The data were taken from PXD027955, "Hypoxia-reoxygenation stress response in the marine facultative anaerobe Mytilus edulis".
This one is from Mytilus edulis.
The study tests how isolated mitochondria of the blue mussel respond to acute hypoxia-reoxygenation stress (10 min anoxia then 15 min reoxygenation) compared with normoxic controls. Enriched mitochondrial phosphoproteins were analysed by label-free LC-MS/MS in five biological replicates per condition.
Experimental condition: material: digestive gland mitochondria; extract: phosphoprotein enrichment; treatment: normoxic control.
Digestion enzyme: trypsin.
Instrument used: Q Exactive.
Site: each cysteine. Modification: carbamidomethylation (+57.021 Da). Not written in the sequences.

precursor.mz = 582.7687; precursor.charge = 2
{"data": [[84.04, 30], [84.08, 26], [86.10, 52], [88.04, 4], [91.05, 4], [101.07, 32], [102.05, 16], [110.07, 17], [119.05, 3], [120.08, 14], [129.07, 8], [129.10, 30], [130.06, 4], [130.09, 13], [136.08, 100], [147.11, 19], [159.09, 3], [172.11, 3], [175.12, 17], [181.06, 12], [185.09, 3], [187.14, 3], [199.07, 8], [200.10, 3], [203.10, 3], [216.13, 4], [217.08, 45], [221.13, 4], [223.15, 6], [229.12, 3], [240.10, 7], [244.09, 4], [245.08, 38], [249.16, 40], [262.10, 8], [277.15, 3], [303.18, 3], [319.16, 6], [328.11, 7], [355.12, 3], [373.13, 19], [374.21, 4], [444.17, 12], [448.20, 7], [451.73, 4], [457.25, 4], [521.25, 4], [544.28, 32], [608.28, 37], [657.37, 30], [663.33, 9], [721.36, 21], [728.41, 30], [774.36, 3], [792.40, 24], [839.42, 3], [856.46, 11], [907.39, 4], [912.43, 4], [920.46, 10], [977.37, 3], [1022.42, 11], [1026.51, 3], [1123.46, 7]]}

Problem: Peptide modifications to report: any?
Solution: Yes, the peptide has oxidation on M7.

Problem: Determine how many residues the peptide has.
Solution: 10 residues in total.

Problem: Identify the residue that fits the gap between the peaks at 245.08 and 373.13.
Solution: A residue mass of 128.06, that of glutamine (Q), matches the observed gap of 128.05.

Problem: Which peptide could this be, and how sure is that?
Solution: DEQALSM(+15.99)AQR (99%)

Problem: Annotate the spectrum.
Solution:
84.04 immonium E-H2O
86.10 immonium L/I
88.04 a1
101.07 immonium Q
102.05 immonium E
175.12 y1
217.08 a2
245.08 b2
303.18 y2
355.12 b3-H2O
373.13 b3
374.21 y3
444.17 b4
451.73 y8-H2O^2
521.25 y4
544.28 y5-CH4SO
608.28 y5
657.37 y6-CH4SO
721.36 y6
728.41 y7-CH4SO
792.40 y7
856.46 y8-CH4SO
920.46 y8

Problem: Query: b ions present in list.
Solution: b2, b3 and b4.